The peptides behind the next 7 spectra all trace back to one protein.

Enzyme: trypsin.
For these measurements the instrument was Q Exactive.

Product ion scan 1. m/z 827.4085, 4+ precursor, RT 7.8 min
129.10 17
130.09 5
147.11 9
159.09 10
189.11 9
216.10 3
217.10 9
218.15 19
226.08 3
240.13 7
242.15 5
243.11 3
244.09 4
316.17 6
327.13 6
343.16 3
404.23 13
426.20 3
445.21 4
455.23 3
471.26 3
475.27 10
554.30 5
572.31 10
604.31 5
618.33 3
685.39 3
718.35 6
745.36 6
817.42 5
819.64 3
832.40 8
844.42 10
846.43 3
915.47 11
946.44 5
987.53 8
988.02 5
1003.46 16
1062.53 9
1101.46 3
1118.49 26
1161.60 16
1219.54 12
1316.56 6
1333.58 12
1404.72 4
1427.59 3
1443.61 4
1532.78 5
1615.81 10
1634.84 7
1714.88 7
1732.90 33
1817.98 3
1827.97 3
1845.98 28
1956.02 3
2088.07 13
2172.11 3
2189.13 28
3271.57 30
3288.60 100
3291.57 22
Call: CLVEKGDVAFVKDQTVIQNTDGNNNEAWAK (near certain, 99%)
Matched peaks:
1732.90  b(16)
2189.13  b(20)
1845.98  b(17)
1118.49  y(10)
218.15  y(2)
129.10  y(1)-H2O
1003.46  y(9)
1161.60  b(11)
404.23  y(3)
2088.07  b(19)
1219.54  y(11)
1333.58  y(12)
915.47  b(9)
1615.81  b(15)-H2O
475.27  y(4)
844.42  b(8)
159.09  imm W
217.10  b(2)
189.11  a(2)
1062.53  b(10)
147.11  y(1)
832.40  y(7)
1714.88  b(16)-H2O
718.35  y(6)
745.36  b(7)
316.17  b(3)
1316.56  y(12)-NH3
946.44  y(8)
1532.78  b(14)
817.42  b(15)²⁺
130.09  y(1)-NH3
604.31  y(5)
242.15  internal-IQ
244.09  internal-DQ
1404.72  b(13)
445.21  b(4)
1443.61  y(13)-H2O
1827.97  b(17)-H2O
1101.46  y(10)-NH3
2172.11  b(20)-NH3
343.16  internal-GDVA
243.11  internal-QN
216.10  internal-NT
1956.02  b(18)-H2O
471.26  internal-VKDQ
1817.98  a(17)

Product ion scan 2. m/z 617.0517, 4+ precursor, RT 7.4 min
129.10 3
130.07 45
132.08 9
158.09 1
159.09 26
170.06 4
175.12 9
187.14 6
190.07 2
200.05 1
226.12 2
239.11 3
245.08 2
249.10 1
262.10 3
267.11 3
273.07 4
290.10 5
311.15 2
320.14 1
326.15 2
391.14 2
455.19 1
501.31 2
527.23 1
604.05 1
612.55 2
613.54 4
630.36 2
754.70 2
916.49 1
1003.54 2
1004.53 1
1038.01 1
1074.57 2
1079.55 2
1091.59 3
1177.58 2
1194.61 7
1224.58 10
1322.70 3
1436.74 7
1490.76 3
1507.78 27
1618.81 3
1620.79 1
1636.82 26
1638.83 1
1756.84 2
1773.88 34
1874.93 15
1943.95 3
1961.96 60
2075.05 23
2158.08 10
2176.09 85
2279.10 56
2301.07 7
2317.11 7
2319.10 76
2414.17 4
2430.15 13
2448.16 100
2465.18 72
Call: WCTISTHEANKCASFRENVLR (near certain, 99%)
Matched peaks:
2176.09  y(19)
2465.18  precursor
1961.96  y(17)
2279.10  y(20)
1773.88  y(15)
1507.78  y(13)
159.09  imm W
1636.82  y(14)
2075.05  y(18)
1874.93  y(16)
2158.08  y(19)-H2O
175.12  y(1)
1194.61  y(10)
1436.74  y(12)
290.10  b(2)
1091.59  y(9)
1322.70  y(11)
267.11  internal-HE
239.11  internal-TH
1943.95  y(17)-H2O
1618.81  y(14)-H2O
262.10  a(2)
1490.76  y(13)-NH3
1074.57  y(9)-NH3
612.55  precursor-H2O⁴⁺
391.14  b(3)
501.31  y(4)
1177.58  y(10)-NH3
1079.55  y(19)-H2O²⁺
1003.54  y(8)-NH3
326.15  internal-STH
630.36  y(5)
916.49  y(7)-NH3
249.10  internal-HE-H2O
455.19  internal-STHE
158.09  y(1)-NH3

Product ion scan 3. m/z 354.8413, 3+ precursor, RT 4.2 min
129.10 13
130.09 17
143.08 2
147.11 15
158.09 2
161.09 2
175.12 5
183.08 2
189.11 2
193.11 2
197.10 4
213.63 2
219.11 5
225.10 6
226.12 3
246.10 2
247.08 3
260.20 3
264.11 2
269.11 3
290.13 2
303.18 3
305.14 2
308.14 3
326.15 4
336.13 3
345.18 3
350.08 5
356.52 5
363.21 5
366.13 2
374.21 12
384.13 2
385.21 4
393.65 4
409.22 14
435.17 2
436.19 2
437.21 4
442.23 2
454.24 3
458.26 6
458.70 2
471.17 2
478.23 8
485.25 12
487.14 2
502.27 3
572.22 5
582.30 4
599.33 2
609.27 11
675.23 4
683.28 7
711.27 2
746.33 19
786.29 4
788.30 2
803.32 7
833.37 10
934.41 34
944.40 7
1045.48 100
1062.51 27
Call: KTSHMDCIK (near certain, 99%)
Matched peaks:
934.41  y(8)
1062.51  precursor
746.33  y(6)
130.09  y(1)-NH3
147.11  y(1)
609.27  y(5)
833.37  y(7)
478.23  y(4)
683.28  b(6)-NH3
803.32  b(7)
219.11  b(4)-NH3²⁺
363.21  y(3)
350.08  internal-MDC
326.15  internal-TSH
393.65  b(7)-NH3²⁺
437.21  b(4)-NH3
786.29  b(7)-NH3
454.24  b(4)
308.14  internal-TSH-H2O
260.20  y(2)
458.70  b(8)²⁺
487.14  internal-HMDC
471.17  internal-SHMD
384.13  internal-HMD
305.14  y(5)²⁺

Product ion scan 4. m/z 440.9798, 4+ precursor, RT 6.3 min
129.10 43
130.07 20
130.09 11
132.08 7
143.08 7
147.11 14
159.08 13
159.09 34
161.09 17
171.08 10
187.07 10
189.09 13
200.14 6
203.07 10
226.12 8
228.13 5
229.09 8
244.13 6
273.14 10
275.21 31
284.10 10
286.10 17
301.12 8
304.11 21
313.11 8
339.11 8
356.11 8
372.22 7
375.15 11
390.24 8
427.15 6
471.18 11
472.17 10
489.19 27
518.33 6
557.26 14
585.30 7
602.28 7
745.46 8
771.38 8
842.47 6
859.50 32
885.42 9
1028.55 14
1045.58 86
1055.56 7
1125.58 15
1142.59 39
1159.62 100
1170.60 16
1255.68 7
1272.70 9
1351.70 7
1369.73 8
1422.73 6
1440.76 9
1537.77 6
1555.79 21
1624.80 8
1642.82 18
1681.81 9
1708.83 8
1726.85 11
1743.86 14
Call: TSDANINWNNLKDKK (near certain, 99%)
Matched peaks:
1159.62  y(9)
1045.58  y(8)
129.10  y(1)-H2O
1142.59  y(9)-NH3
159.09  imm W
859.50  y(7)
275.21  y(2)
489.19  b(5)
1555.79  y(13)-NH3
304.11  b(3)
1642.82  y(14)-NH3
161.09  a(2)
286.10  b(3)-H2O
147.11  y(1)
1028.55  y(8)-NH3
159.08  internal-DA-CO
189.09  b(2)
130.09  y(1)-NH3
471.18  b(5)-H2O
375.15  b(4)
203.07  internal-SD
472.17  b(5)-NH3
187.07  internal-DA
171.08  b(2)-H2O
1272.70  y(10)
1440.76  y(12)-NH3
745.46  y(6)
1369.73  y(11)-NH3
229.09  internal-NN
390.24  y(3)
372.22  y(3)-H2O
602.28  b(6)
1255.68  y(10)-NH3
244.13  internal-KD
518.33  y(4)
200.14  internal-NI-CO
842.47  y(7)-NH3
228.13  internal-NI

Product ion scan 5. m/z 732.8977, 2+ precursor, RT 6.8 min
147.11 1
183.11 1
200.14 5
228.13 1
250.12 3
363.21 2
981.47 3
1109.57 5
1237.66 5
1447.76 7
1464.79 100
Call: NLKKENFEVLCK (near certain, 99%)
Matched peaks:
1464.79  precursor
1237.66  y(10)
1109.57  y(9)
200.14  a(2)
250.12  y(2)
981.47  y(8)
363.21  y(3)
147.11  y(1)
228.13  b(2)

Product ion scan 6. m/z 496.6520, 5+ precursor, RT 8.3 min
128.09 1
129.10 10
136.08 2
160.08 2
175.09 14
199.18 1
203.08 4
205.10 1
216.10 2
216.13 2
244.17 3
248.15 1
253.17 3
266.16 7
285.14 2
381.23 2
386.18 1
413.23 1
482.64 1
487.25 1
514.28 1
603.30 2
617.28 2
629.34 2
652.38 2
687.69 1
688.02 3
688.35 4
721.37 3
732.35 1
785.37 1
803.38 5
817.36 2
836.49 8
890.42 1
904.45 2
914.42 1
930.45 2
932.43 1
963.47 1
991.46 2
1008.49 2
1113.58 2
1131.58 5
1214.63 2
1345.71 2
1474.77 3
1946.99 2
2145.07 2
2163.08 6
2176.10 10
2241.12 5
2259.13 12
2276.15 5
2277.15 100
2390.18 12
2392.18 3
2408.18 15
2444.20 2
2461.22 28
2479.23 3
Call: AMTNLRQCSTSKLLEACTFHKP (near certain, 99%)
Matched peaks:
2277.15  y(20)
2408.18  y(21)
175.09  a(2)
2259.13  y(20)-H2O
2390.18  y(21)-H2O
2176.10  y(19)
266.16  internal-HK
803.38  y(7)
203.08  b(2)
1474.77  y(13)
688.02  y(18)³⁺
2479.23  precursor
244.17  y(2)
216.13  internal-SK
285.14  internal-FH
216.10  internal-TN
381.23  y(3)
629.34  y(5)
914.42  y(8)-H2O
413.23  internal-FHK
514.28  internal-TFHK
785.37  y(7)-H2O
386.18  internal-TFH
932.43  y(8)
732.35  y(6)

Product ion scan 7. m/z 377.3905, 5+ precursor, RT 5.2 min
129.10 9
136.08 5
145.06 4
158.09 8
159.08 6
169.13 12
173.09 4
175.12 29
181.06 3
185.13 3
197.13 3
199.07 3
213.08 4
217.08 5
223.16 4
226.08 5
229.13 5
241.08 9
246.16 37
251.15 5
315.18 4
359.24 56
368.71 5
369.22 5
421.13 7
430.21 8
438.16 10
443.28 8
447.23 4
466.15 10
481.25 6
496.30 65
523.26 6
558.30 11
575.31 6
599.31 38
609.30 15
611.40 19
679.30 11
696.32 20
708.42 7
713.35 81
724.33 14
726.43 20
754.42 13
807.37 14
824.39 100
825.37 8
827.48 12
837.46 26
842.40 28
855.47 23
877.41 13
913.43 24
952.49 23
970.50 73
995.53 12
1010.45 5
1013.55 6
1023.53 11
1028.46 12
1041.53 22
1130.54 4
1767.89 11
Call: DGTRKPVTDAENCHLAR (near certain, 99%)
Matched peaks:
824.39  y(7)-H2O
713.35  y(6)
970.50  b(9)
496.30  y(4)
359.24  y(3)
599.31  y(5)
246.16  y(2)
175.12  y(1)
842.40  y(7)
837.46  b(8)-H2O
913.43  y(8)
855.47  b(8)
952.49  b(9)-H2O
1041.53  b(10)
726.43  a(7)
696.32  y(6)-NH3
754.42  b(7)
169.13  internal-PV-CO
1028.46  y(9)
1767.89  y(16)
1023.53  b(10)-H2O
558.30  b(5)
241.08  internal-CH
825.37  y(7)-NH3
443.28  internal-GTRK
430.21  b(4)
158.09  y(1)-NH3
159.08  internal-GT
229.13  y(2)-NH3
1010.45  y(9)-H2O
217.08  internal-TD
251.15  internal-HL
368.71  b(7)-H2O²⁺
223.16  internal-HL-CO
315.18  internal-GTR
213.08  internal-CH-CO
145.06  a(2)
199.07  internal-TD-H2O
185.13  internal-LA
197.13  internal-PV

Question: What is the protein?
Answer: Serotransferrin (TF, Q29443, Bos taurus).

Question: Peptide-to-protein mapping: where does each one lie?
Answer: WCTISTHEANKCASFRENVLR (27-47), KTSHMDCIK (60-68), TSDANINWNNLKDKK (457-471), CLVEKGDVAFVKDQTVIQNTDGNNNEAWAK (549-578), NLKKENFEVLCK (579-590), DGTRKPVTDAENCHLAR (591-607), AMTNLRQCSTSKLLEACTFHKP (683-704).

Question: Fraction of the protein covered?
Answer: The protein has 704 residues and they cover 126 of them (18%).